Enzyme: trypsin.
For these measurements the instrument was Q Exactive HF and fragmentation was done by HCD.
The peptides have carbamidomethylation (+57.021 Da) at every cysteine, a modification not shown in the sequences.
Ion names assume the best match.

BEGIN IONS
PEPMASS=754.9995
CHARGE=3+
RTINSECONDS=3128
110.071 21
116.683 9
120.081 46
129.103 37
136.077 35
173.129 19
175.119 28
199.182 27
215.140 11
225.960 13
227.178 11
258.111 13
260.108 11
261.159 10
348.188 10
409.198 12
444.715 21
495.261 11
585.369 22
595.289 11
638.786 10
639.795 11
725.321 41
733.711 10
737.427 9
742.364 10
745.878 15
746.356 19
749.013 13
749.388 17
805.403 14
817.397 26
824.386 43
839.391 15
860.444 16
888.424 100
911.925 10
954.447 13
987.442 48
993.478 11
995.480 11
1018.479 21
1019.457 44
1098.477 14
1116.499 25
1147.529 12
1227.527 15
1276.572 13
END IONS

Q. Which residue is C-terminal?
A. K, that is, lysine.

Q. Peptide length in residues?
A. Residues: 19.

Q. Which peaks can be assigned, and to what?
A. 261.159 (y2 +NK); 348.188 (y3 +S); 495.261 (y4 +F); 725.321 (y6 +DD); 824.386 (y7 +V); 987.442 (y8 +Y); 1116.499 (y9 +E); 746.356 (b6); 817.397 (b7 +A); 409.198 (b7^2); 888.424 (b8 +A); 444.715 (b8^2); 1019.457 (b9 +M); 1147.529 (b10 +Q); 1276.572 (b11 +E); 638.786 (b11^2); 129.103 (y1-H2O); 1098.477 (y9-H2O); 1227.527 (y10-NH3); 749.013 (precursor-H2O^3); 258.111 (int(QE)); 260.108 (int(MQ)); 120.081 (immonium F); 136.077 (immonium Y)

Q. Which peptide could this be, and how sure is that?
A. SRPEEFAAMQEYVDDFSNK
Probability correct: 90%

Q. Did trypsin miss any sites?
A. It has none.

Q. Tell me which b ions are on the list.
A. b6, b7, b8, b9, b10 and b11.

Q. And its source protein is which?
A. Sorting nexin 7 (SNX7, A0A8D2ZTS0), residues 253 to 271 (other genes whose proteins hold it: 2).

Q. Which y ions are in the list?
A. y2, y3, y4, y6, y7, y8 and y9.